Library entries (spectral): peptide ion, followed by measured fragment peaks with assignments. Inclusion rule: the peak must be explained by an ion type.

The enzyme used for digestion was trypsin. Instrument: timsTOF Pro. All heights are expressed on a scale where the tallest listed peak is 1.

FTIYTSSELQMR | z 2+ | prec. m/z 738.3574
306.151:0.153 [y2]
344.199:0.140 [b3-H2O]
362.202:0.129 [b3]
525.264:0.088 [b4]
557.753:0.083 [y9++]
605.297:0.147 [y10-H2O++]
608.301:0.107 [b5-H2O]
664.827:0.083 [y11++]
676.339:0.153 [y5]
729.849:0.085 [prec-NH3++]
763.369:0.323 [y6]
850.403:0.784 [y7]
951.448:1.000 [y8]
1096.489:0.083 [y9-H2O]
1114.507:0.817 [y9]
1227.598:0.190 [y10]
Conf.: 99%